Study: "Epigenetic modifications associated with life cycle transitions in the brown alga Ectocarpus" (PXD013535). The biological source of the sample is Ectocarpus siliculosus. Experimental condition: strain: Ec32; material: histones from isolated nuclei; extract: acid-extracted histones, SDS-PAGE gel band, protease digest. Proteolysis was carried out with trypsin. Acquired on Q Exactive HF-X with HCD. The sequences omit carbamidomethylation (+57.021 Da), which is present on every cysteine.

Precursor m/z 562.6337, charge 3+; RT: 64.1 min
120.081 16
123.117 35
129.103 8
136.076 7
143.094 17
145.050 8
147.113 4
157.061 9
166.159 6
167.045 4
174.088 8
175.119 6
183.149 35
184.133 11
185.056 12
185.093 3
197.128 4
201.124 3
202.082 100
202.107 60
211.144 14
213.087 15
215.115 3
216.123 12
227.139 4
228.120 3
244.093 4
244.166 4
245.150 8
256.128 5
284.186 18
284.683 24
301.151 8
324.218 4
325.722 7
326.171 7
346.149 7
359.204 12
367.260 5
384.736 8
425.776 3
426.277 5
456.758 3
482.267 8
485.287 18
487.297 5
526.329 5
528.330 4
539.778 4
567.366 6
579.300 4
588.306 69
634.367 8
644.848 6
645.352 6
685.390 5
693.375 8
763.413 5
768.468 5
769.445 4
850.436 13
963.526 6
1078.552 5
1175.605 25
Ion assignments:
175.12	y1+
359.20	y3+
487.30	y4+
634.37	y5+
763.41	y6+
850.44	y7+
963.53	y8+
482.27	y8++
1078.55	y9+
539.78	y9++
1175.61	y10+
588.31	y10++
644.85	y11++
693.38	y12++
202.08	b2+
301.15	b3+
579.30	y10-H2O++
185.06	b2-NH3+
174.09	a2+
183.15	int. PL-CO
185.09	int. PS
197.13	int. VP
201.12	int. IS
211.14	int. PL
213.09	int. PD
326.17	int. LPD
120.08	imm(F)
645.35	y11++ M+1
Shortlist:
1. SNVPLPDISEFKPSR, secure, 99%
Monoisotopic mass: 1684.8784 Da
Mass error: +0.5 ppm
Bond coverage: 12 of 14
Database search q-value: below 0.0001
From protein: Uncharacterized protein (Esi_0000_0239, D8LB46)
Neutral mass: 1684.879 Da
Order not fixed by the main ion series: S1-N2, P13-S14